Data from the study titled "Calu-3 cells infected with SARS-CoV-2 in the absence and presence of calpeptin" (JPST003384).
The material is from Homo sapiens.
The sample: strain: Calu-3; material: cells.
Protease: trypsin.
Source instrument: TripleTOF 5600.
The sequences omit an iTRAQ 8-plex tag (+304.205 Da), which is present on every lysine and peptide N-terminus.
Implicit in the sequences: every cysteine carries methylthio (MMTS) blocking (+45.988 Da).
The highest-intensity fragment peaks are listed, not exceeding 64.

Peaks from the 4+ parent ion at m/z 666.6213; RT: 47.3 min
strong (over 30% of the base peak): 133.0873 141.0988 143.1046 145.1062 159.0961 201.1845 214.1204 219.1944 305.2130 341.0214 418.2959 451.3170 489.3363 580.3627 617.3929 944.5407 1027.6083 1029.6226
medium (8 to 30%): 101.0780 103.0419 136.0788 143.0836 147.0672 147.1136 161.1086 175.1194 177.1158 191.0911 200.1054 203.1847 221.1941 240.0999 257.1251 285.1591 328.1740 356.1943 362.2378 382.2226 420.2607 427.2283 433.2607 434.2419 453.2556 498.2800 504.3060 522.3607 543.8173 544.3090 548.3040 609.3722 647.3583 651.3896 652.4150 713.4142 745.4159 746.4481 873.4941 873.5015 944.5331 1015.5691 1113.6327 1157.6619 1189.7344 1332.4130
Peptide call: LAQQQAAAAAAAAAAASQQGSAK
Est. probability: 90%
Precursor mass error: -1.9 ppm | Share of listed intensity explained: 31% | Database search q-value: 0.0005 | Protein: F-box-like/WD repeat-containing protein TBL1XR1 (TBL1XR1, Q9BZK7) | Species: Homo sapiens
Assigned peaks: 451.3170 y1, 522.3607 y2, 647.3583 y11++, 418.2959 b1, 489.3363 b2, 617.3929 b3, 873.5015 b5, 944.5407 b6, 1015.5691 b7, 1157.6619 b9, 453.2556 y6-NH3++, 214.1204 internal-AAA, 305.2130 whole tag